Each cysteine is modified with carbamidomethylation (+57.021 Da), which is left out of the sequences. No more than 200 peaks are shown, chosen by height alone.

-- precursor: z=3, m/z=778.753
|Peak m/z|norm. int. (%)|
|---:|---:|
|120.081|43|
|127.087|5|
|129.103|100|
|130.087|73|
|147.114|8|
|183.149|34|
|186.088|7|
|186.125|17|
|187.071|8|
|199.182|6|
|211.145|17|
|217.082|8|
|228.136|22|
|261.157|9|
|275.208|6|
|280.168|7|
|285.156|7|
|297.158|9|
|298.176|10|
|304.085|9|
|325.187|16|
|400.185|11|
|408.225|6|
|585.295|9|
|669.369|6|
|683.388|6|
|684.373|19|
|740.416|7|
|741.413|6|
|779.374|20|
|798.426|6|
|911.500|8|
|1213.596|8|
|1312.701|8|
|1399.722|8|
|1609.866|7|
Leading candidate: none found

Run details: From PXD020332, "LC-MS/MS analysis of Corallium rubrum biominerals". The sample originates from Corallium rubrum. Hypochlorite-cleaned biominerals decalcified in 4% acetic acid; soluble and insoluble matrices separated, short SDS-PAGE single band, in-gel trypsin digestion; nanoLC C18 40 min gradient, Q Exactive HF, positive DDA top10 HCD. Digest: trypsin. Instrument = Q Exactive HF.